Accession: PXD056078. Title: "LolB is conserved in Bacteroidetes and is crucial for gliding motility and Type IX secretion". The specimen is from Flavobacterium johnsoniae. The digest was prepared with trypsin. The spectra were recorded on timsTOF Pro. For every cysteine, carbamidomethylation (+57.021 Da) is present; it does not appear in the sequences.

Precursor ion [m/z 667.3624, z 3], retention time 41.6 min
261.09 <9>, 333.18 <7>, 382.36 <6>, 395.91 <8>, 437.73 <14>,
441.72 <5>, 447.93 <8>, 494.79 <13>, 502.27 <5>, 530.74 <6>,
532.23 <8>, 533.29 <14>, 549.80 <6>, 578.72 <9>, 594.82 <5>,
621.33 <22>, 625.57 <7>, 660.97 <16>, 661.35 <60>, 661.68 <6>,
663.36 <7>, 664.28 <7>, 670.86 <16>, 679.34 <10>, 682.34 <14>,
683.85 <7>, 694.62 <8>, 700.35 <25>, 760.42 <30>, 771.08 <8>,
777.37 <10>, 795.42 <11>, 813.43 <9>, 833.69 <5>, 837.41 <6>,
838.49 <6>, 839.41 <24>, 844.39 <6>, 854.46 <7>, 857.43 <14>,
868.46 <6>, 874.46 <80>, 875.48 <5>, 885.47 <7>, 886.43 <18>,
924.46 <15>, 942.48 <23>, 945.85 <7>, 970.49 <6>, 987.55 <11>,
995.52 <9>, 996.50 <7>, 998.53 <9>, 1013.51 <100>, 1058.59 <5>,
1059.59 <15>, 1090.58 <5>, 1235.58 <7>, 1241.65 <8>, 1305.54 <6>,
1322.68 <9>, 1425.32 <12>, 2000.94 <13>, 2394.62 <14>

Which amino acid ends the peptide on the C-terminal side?
K, that is, lysine.

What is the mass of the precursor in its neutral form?
That works out to 1999.065 Da: (m/z − 1.00728) × 3.

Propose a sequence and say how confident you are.
1. EALKEEIEAINVQLSEGK (confidence 0.99)

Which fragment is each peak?
333.18: y_3, 437.73: y_8 2+, 533.29: y_5, 661.35: y_6, 661.68: precursor-NH3 3+, 682.34: b_6-H2O, 700.35: b_6, 760.42: y_7, 795.42: b_7-H2O, 813.43: b_7, 857.43: y_8-NH3, 874.46: y_8, 924.46: b_8-H2O, 942.48: b_8, 987.55: y_9, 996.50: b_9-NH3, 1013.51: b_9, 1058.59: y_10, 1322.68: b_12-NH3

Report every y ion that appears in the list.
y3, y5, y6, y7, y8, y9 and y10.